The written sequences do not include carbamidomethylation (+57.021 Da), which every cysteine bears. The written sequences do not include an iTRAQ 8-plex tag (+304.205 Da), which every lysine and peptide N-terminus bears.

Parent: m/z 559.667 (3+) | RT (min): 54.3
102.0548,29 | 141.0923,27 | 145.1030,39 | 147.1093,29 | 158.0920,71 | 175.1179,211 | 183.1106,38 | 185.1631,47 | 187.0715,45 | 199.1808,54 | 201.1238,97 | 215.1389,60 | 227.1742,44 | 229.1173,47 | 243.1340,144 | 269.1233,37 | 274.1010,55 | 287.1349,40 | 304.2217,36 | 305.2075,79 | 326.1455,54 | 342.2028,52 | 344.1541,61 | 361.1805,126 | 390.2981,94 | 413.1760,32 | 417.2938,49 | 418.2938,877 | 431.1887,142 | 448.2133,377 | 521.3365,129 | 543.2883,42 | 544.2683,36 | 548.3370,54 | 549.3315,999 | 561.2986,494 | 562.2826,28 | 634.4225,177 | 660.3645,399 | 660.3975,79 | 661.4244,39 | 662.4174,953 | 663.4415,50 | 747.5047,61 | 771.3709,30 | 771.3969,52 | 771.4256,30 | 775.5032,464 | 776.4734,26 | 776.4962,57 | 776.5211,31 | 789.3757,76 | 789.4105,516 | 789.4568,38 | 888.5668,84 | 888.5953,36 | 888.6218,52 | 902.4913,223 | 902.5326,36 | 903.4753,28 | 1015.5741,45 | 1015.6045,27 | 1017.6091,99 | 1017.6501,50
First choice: LMLLLEVISGER (prob. 99%)
Backbone bonds with an ion: 10 of 11 | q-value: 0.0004 | Precursor neutral mass: 1675.979 Da | Order not shown by the fragments: G10-E11
Peak annotations:
102.0548,29 = immonium E | 141.0923,27 = unassigned | 145.1030,39 = unassigned | 147.1093,29 = unassigned | 158.0920,71 = y1-NH3 | 175.1179,211 = y1 | 183.1106,38 = IS-H2O internal | 185.1631,47 = unassigned | 187.0715,45 = GE internal | 199.1808,54 = LL-CO internal | 201.1238,97 = IS internal | 215.1389,60 = LE-CO internal | 227.1742,44 = LL internal | 229.1173,47 = EV internal | 243.1340,144 = LE internal | 269.1233,37 = unassigned | 274.1010,55 = SGE internal | 287.1349,40 = y2-NH3 | 304.2217,36 = unassigned | 305.2075,79 = unassigned | 326.1455,54 = unassigned | 342.2028,52 = LEV internal | 344.1541,61 = y3-NH3 | 361.1805,126 = y3 | 390.2981,94 = a1 | 413.1760,32 = unassigned | 417.2938,49 = unassigned | 418.2938,877 = b1 | 431.1887,142 = y4-NH3 | 448.2133,377 = y4 | 521.3365,129 = a2 | 543.2883,42 = y5-H2O | 544.2683,36 = y5-NH3 | 548.3370,54 = unassigned | 549.3315,999 = b2 | 561.2986,494 = y5 | 562.2826,28 = unassigned | 634.4225,177 = a3 | 660.3645,399 = y6 | 660.3975,79 = unassigned | 661.4244,39 = unassigned | 662.4174,953 = b3 | 663.4415,50 = unassigned | 747.5047,61 = a4 | 771.3709,30 = unassigned | 771.3969,52 = y7-H2O | 771.4256,30 = unassigned | 775.5032,464 = b4 | 776.4734,26 = unassigned | 776.4962,57 = unassigned | 776.5211,31 = unassigned | 789.3757,76 = unassigned | 789.4105,516 = y7 | 789.4568,38 = unassigned | 888.5668,84 = unassigned | 888.5953,36 = b5 | 888.6218,52 = unassigned | 902.4913,223 = y8 | 902.5326,36 = unassigned | 903.4753,28 = unassigned | 1015.5741,45 = y9 | 1015.6045,27 = unassigned | 1017.6091,99 = unassigned | 1017.6501,50 = unassigned

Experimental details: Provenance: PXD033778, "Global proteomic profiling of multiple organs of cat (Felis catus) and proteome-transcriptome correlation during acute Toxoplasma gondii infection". The biological source of the sample is Felis catus. Conditions of this sample: time: 7 days post-infection. Protease: trypsin. Mass spectrometer: TripleTOF 5600.